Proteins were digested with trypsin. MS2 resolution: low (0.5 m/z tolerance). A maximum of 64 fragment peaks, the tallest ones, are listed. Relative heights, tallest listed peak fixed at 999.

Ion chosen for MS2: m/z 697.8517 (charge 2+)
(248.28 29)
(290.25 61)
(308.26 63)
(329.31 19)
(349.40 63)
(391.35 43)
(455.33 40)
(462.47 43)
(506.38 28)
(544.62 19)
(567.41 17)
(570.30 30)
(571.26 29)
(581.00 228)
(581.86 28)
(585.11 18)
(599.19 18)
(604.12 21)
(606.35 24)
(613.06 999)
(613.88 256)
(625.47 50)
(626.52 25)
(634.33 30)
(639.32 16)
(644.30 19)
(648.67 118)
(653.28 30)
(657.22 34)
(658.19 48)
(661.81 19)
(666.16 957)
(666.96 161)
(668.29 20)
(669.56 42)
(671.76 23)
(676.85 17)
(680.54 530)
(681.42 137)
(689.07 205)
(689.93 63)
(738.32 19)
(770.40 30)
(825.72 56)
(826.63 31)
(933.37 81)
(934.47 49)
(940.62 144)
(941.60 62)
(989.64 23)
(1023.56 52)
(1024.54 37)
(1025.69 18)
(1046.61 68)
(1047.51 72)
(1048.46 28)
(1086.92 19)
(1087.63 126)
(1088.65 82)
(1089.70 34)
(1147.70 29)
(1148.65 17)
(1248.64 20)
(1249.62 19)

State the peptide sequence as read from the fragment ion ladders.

Precursor neutral mass is 1393.689 Da (m/z 697.8517, charge state 2+).

y ladder, starting at 19.018 for water plus a proton, read from the C-terminus:
y2 248.28: +229.26 = maybe D + N, or K/Q + T; order not shown
y3 349.40: +101.12 = T
y4 462.47: +113.07 = L/I
y5 625.47: +163.00 = Y
y7 825.72: +200.25 = maybe A + E, or C + P, or L/I + S, or T + V; order not shown
y8 940.62: +114.90 = D
y9 1087.63: +147.01 = a gap consistent with F, or M(+15.99)
Mass difference, last y ion to MH+: 307.07 = a stretch that the mass alone does not identify

The b-ion series, read from the N-terminus, with a start of 1.007 (one proton):
b ion 308.26: +307.25 = a stretch that the mass alone does not identify
b ion 455.33: +147.07 = a gap consistent with F, or M(+15.99)
b ion 570.30: +114.97 = D
b ion 657.22: +86.92 = S
b ion 770.40: +113.18 = L/I
b ion 933.37: +162.97 = Y
b ion 1046.61: +113.24 = L/I
b ion 1147.70: +101.09 = T
b ion 1248.64: +100.94 = T
What remains between the final b ion and the whole peptide (MH+, less water)? 128.05 = K/Q

What the steps support is (307.25 Da)(147.07 Da)DSLYLTT(K/Q); they leave the rest open. L is written for L/I.

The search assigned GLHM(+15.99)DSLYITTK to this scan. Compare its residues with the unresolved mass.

307.25: GLH, 307.164 by calculation
147.07: M(+15.99), 147.035 by calculation
Its calculated mass is 1393.691 Da, and the precursor gives 1393.689.

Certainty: very high
Fragment annotation:
y10++: 613.06
precursor-H2O++: 689.07
y8: 940.62
y9: 1087.63
y9 isotope: 1088.65
b8: 933.37
b9: 1046.61
b3: 308.26
y3: 349.40
y8 isotope: 941.60
b3-H2O: 290.25
y7: 825.72
y5: 625.47
b8 isotope: 934.47
y4: 462.47
y11++: 669.56
b4: 455.33
b6: 657.22
y7 isotope: 826.63
b5: 570.30
b7: 770.40
b10: 1147.70
y2: 248.28
y5 isotope: 626.52
b11: 1248.64
b11 isotope: 1249.62
b10 isotope: 1148.65
b6-H2O: 639.32